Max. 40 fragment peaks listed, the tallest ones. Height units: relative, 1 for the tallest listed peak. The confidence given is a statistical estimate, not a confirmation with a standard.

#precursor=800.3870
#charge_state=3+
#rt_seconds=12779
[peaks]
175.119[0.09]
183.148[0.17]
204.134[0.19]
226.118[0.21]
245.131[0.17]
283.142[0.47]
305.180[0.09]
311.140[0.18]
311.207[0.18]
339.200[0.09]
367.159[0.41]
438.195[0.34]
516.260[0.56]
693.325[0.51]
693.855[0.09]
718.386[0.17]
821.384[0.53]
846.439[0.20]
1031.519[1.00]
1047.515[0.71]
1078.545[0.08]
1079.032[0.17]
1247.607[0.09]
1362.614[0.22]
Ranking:
  YFGVTLENIDTDPLQQEMTGK, 90%
Modifications: none
Molecular formula: C105H163N25O37S
Precursor error: +1.2 ppm
Bond coverage: 8 of 20
Source protein: DUF3732 domain-containing protein (PP_4535, Q88ED0)
Residues: 131-151
Protein's organism: Pseudomonas putida
Neutral mass: 2398.139 Da
Order taken from the database: Y1-F2, G3-I9, T11-D12, P13-L14, Q16-M18, G20-K21
Peaks accounted for: 1031.519 y9, 516.260 y9²⁺, 821.384 y7, 693.325 y6, 283.142 a2, 1362.614 y12, 204.134 y2, 311.140 b2, 305.180 y3, 339.200 internal PLQ, 1247.607 y11

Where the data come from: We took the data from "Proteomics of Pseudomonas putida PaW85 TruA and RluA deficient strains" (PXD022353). The biological material was derived from Pseudomonas putida KT2440. Conditions of this sample: strain: PaW85 (KT2440 isogenic); material: whole cells; genotype: wild type; medium: M9 glucose + casamino acids; time: mid-log phase. Protein cleavage by trypsin. Mass spectrometer: LTQ Orbitrap XL.